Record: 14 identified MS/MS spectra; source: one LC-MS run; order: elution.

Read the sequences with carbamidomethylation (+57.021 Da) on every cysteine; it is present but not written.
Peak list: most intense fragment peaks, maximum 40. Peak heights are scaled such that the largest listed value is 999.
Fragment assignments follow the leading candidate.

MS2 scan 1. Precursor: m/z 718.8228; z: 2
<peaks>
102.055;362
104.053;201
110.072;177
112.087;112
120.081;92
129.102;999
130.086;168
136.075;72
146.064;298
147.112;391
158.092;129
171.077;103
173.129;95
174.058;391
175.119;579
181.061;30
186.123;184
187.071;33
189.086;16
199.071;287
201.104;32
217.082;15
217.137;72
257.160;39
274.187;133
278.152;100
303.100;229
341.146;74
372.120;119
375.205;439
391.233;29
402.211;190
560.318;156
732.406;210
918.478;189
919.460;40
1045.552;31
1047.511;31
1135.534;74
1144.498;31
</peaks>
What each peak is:
102.055: immonium E
104.053: immonium M
129.102: y1-H2O
130.086: y1-NH3
146.064: a1
147.112: y1
174.058: b1
186.123: internal GK
187.071: internal EG
189.086: internal ES-CO
199.071: internal ES-H2O
217.082: internal ES
257.160: internal AGK
278.152: y2
303.100: b2
372.120: b3-H2O
375.205: y3
560.318: y5
732.406: y7
918.478: y9
1047.511: y10
First choice: (ac)-MESEGETAGKPMK
Assignment confidence: high
Formula: C58H97N15O23S2
Precursor mass error: -0.9 ppm

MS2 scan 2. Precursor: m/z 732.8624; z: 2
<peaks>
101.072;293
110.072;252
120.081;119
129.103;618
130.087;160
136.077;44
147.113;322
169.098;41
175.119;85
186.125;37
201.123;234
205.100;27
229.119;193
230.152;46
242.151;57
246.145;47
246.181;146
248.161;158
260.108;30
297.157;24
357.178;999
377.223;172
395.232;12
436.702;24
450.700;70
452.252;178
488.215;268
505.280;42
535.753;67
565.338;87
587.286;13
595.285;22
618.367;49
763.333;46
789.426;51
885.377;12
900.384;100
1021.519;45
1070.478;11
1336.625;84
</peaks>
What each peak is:
110.072: immonium H
120.081: immonium F
129.103: y1-H2O
130.087: y1-NH3
147.113: y1
169.098: b2-NH3
186.125: b2
230.152: y2-H2O
248.161: y2
297.157: b3-H2O
377.223: y3-H2O
395.232: y3
450.700: b8++
452.252: y4
535.753: b10++
565.338: y5
763.333: b7
789.426: y7
900.384: b8
1021.519: y9
1336.625: y12
First choice: KGEETMSHIGFTK
Assignment confidence: high
Formula: C63H101N17O21S
Precursor mass error: +1.6 ppm

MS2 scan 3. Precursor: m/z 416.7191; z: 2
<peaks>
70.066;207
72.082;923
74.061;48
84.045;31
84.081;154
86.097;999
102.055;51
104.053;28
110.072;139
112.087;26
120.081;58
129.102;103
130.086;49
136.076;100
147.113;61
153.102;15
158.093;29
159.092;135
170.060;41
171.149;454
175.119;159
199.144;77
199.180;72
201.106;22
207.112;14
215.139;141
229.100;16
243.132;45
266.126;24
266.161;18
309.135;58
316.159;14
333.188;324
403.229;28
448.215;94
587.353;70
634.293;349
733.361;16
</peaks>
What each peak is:
72.082: immonium V
74.061: immonium T
112.087: immonium R-NH3
158.093: y1-NH3
159.092: immonium W
171.149: a2
175.119: y1
199.144: b2
309.135: y5-NH3++
316.159: y3-NH3
333.188: y3
448.215: y4
634.293: y5
733.361: y6
First choice: VVWDGTR
Assignment confidence: high
Formula: C37H57N11O11
Precursor mass error: -0.3 ppm

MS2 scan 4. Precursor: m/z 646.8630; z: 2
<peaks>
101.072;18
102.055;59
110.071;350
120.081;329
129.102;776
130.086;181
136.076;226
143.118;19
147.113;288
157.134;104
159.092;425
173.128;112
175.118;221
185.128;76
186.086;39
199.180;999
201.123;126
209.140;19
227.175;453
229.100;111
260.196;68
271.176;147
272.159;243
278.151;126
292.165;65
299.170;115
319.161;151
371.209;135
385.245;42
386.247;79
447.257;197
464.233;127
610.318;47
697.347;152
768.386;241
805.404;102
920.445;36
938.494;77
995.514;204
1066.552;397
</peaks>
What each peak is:
129.102: y1-H2O
130.086: y1-NH3
136.076: immonium Y
147.113: y1
157.134: internal LA-CO
185.128: internal LA
186.086: internal AGG
199.180: a2
227.175: b2
272.159: internal LAS
292.165: internal YK
299.170: internal LAGG
319.161: y3
447.257: y4
610.318: y5
697.347: y6
768.386: y7
938.494: y9
995.514: y10
1066.552: y11
First choice: LLAGGLASYKGDK
Assignment confidence: high
Formula: C58H97N15O18
Precursor mass error: -1.7 ppm

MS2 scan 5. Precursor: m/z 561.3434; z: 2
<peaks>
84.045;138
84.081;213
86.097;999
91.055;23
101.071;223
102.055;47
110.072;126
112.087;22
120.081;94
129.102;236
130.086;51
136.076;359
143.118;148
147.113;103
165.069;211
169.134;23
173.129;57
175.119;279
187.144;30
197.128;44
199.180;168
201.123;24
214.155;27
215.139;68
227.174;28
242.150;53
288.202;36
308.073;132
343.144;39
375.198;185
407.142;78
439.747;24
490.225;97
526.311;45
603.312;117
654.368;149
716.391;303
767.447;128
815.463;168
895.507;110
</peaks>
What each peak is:
84.045: immonium Q-NH3
86.097: immonium L/I
101.071: immonium Q
110.072: immonium H
112.087: immonium R-NH3
199.180: a2
227.174: b2
288.202: y2
439.747: y7-NH3++
526.311: y4
654.368: y5
767.447: y6
895.507: y7
First choice: LLQLQTHRI
Assignment confidence: high
Formula: C50H88N16O13
Precursor mass error: +0.5 ppm
Looks chimeric with: M(ox)CVLLDAER (2+), giving y1 175.119, b2 308.073, y3 375.198, b3 407.142, y4 490.225, y5 603.312, y6 716.391, y7 815.463

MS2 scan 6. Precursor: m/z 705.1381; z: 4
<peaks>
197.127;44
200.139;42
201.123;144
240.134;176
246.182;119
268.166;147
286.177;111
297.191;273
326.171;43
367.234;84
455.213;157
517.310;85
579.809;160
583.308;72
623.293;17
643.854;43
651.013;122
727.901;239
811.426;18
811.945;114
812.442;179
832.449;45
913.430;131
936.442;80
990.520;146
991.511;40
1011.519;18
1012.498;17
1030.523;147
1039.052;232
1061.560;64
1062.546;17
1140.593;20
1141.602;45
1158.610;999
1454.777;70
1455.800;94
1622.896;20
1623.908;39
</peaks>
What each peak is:
197.127: internal PV
200.139: internal AK
201.123: internal TV
240.134: internal APA
246.182: y2
268.166: b3-H2O
286.177: b3
297.191: internal PAK
326.171: internal PVE
367.234: b4-H2O
455.213: internal PVEE
517.310: y4
579.809: y11++
643.854: y12++
727.901: y14++
811.945: y16++
812.442: y16++ iso1
832.449: y7
990.520: y9
1030.523: y20-NH3++
1039.052: y20++
1061.560: y10
1140.593: y11-H2O
1158.610: y11
1454.777: y14
1622.896: y16
1623.908: y16 iso1
First choice: ALTVVEKPVEEPAPAKPASASLDRDVK
Assignment confidence: fairly high
Formula: C124H209N33O41
Precursor mass error: -1.8 ppm

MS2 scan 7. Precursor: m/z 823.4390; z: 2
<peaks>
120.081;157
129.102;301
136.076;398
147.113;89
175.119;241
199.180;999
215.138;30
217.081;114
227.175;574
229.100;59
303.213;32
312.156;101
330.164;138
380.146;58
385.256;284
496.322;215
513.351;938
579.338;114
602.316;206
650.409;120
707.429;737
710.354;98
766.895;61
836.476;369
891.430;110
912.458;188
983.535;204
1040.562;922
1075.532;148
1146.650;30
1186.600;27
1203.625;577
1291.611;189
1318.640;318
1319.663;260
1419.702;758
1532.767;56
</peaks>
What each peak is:
120.081: immonium F
129.102: y1-H2O
136.076: immonium Y
147.113: y1
199.180: a2
215.138: internal LT
217.081: internal TD
227.175: b2
303.213: y2
312.156: internal LTD-H2O
330.164: internal LTD
380.146: internal TDY
496.322: y4-NH3
513.351: y4
602.316: y10++
650.409: y5
707.429: y6
710.354: y12++
766.895: y13++
836.476: y7
983.535: y8
1040.562: y9
1186.600: y10-NH3
1203.625: y10
1318.640: y11
1419.702: y12
First choice: ILTDYGFEGHPLRK
Assignment confidence: high
Formula: C76H116N20O21
Precursor mass error: +0.6 ppm

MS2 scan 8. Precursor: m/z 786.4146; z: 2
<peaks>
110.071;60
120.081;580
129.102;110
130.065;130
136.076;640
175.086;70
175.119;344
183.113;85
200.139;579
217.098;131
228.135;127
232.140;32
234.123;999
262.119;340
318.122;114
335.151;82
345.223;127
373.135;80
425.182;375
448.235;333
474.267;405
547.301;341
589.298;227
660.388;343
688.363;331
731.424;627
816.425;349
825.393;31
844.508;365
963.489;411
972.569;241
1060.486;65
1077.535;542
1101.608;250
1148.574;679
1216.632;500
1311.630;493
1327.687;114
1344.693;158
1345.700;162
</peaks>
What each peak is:
175.119: y1
200.139: a2
228.135: b2
318.122: y2-NH3
335.151: y2
373.135: internal QDE
448.235: y3
547.301: y4
660.388: y5
731.424: y6
844.508: y7
972.569: y8
1101.608: y9
1216.632: y10
1344.693: y11
1345.700: y11 iso1
First choice: NLQDEQLALVICR
Assignment confidence: high
Formula: C66H114N20O22S
Precursor mass error: +0.6 ppm
Looks chimeric with: NFYANFQVDEIGR (2+), giving y2 232.140, b2 262.119, y3 345.223, b3 425.182, y4 474.267, y5 589.298, y6 688.363, y7 816.425, y8 963.489, y9 1077.535, y10 1148.574, y11 1311.630

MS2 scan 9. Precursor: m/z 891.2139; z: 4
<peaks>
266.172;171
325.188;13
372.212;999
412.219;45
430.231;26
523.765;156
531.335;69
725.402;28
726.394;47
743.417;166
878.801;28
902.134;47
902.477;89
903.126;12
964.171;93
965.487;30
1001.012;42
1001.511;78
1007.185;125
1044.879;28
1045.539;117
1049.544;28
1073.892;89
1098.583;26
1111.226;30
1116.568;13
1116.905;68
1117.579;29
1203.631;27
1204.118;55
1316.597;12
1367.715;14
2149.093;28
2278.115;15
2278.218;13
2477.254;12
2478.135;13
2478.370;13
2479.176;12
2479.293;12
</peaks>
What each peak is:
266.172: y4++
325.188: b3-H2O
372.212: y6++
412.219: b4-H2O
430.231: b4
523.765: y9++
531.335: y4
725.402: y6-H2O
726.394: y6-NH3
743.417: y6
902.134: y26+++
964.171: y27+++
1001.012: y19++
1001.511: y19++ iso1
1007.185: y28+++
1044.879: y29+++
1049.544: y20++
1073.892: y30+++
1116.568: y31+++
1203.631: y23++
1316.597: y12-NH3
1367.715: b12
First choice: LTQSLEWAARPNPPPSSVAILTADTSDPDSLRR
Assignment confidence: fairly high
Formula: C154H249N45O52
Precursor mass error: +1.2 ppm

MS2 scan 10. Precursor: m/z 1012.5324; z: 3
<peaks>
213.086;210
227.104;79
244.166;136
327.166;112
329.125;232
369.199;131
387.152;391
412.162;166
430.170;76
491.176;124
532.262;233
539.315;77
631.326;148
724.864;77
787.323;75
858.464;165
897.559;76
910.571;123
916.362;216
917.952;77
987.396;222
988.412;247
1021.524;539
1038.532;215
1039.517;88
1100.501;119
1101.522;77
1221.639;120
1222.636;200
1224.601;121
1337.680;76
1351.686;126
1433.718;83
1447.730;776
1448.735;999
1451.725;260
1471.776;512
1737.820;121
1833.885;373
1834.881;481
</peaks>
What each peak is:
244.166: y2
910.571: y8
1224.601: b12
1337.680: b13
1433.718: b14-H2O
1451.725: b14
1471.776: y13
First choice: EGVSTAVSHGLWLNIPDYDAPTQLVKPK
Assignment confidence: fairly high
Formula: C138H215N35O42
Precursor mass error: -0.3 ppm

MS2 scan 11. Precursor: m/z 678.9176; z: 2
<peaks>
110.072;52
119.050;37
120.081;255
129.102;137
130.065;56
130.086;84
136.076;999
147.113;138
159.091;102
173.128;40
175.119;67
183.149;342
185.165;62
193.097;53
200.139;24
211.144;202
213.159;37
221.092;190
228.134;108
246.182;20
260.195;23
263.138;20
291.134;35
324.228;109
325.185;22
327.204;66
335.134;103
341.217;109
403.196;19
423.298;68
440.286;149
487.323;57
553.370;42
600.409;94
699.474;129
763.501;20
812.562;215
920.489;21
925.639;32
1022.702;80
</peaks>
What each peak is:
129.102: y1-H2O
130.086: y1-NH3
136.076: immonium Y
147.113: y1
183.149: internal PI-CO
185.165: internal IV-CO
193.097: a2
200.139: internal LN-CO
211.144: internal PI
213.159: internal IV
221.092: b2
228.134: internal LN
260.195: y2
324.228: internal PII
325.185: internal NPI
327.204: internal VLN
335.134: b3
341.217: internal LNL
423.298: internal PIIV
440.286: internal IVLN
487.323: y4
600.409: y5
699.474: y6
812.562: y7
925.639: y8
1022.702: y9
First choice: YGNPIIVLNLIK
Assignment confidence: high
Formula: C65H109N15O16
Precursor mass error: +2.2 ppm

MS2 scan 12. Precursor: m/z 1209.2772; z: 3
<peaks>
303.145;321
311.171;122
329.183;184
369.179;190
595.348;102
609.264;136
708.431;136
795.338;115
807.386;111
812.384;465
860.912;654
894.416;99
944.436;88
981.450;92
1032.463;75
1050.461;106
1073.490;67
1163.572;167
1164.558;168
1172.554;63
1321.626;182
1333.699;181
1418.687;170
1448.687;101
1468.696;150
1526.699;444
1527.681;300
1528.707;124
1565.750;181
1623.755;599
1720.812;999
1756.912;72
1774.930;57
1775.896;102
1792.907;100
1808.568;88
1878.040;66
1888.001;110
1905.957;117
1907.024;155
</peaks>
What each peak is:
303.145: y2
311.171: b3-H2O
329.183: b3
595.348: b6-NH3
609.264: internal PTHASD
708.431: b7-NH3
807.386: y8
812.384: y15++
860.912: y16++
944.436: y9
1073.490: y10
1172.554: y11
1333.699: b13
1526.699: y14
1623.755: y15
1720.812: y16
1774.930: b17-H2O
1775.896: b17-NH3
1792.907: b17
1888.001: b18-H2O
First choice: LNTLGLLPTHASDWVSSLPPPQEVEHSGGGFVFH
Assignment confidence: fairly high
Formula: C166H245N43O49
Precursor mass error: +2.7 ppm

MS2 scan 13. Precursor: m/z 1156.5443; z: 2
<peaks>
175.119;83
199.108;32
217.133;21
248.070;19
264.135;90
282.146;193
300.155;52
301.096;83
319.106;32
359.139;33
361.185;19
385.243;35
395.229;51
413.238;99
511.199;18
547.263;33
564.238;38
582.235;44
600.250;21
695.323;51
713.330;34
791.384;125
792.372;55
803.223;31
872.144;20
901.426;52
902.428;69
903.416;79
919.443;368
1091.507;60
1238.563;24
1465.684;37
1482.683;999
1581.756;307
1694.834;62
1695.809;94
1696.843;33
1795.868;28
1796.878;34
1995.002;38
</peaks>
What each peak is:
175.119: y1
199.108: internal PT
248.070: internal SC
282.146: internal PTT-H2O
300.155: internal PTT
301.096: b3-H2O
319.106: b3
359.139: internal CPT
361.185: y3
413.238: internal PTTI
547.263: y4
600.250: b6-H2O
713.330: b7-H2O
791.384: y6
901.426: y7-H2O
902.428: y7-NH3
919.443: y7
1091.507: y9
1238.563: y10
1482.683: y12
1581.756: y13
1694.834: y14
1795.868: y15
1796.878: y15 iso1
First choice: ASCPTTIVPFFGDQPFWGER
Assignment confidence: high
Formula: C107H150N26O30S
Precursor mass error: +0.4 ppm

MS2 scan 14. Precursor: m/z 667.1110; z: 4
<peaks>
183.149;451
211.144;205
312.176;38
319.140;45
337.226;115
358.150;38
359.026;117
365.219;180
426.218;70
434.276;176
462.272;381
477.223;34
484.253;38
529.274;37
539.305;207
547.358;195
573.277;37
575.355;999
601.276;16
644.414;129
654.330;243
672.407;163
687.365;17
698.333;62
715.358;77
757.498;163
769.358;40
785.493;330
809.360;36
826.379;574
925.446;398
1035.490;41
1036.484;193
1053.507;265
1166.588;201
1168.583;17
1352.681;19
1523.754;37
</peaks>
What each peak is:
183.149: a2
211.144: b2
312.176: y2
319.140: internal FGN
358.150: internal GNW
365.219: b4
426.218: y3
434.276: a5
462.272: b5
529.274: internal PIFGN
539.305: y4
547.358: a6
575.355: b6
644.414: a7
654.330: y5
672.407: b7
715.358: internal PIFGNW
757.498: a8
769.358: y6
785.493: b8
809.360: y7-NH3
826.379: y7
925.446: y8
1035.490: y9-H2O
1036.484: y9-NH3
1053.507: y9
1166.588: y10
1352.681: y11
1523.754: y13
First choice: LPPGPIPIPIFGNWLQVGDDLNHR
Assignment confidence: high
Formula: C125H189N33O32
Precursor mass error: -1.0 ppm

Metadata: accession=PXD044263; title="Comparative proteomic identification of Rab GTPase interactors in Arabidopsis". The origin of the sample is Arabidopsis thaliana. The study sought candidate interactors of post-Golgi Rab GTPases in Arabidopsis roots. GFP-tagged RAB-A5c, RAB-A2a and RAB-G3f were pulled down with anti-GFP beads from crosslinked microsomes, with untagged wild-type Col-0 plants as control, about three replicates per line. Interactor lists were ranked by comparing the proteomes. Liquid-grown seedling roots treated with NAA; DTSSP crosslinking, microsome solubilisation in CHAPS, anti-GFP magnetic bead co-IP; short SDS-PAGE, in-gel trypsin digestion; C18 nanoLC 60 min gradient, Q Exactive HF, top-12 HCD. The sample: strain: Col-0; material: roots; treatment: naphthyl acetic acid; dose: 5 µM; time: 3 days after treatment (17 days growth); medium: 0.3x Murashige and Skoog, 1% sucrose, liquid; extract: anti-GFP co-immunoprecipitation of crosslinked microsomes. Peptides were generated by digestion with trypsin.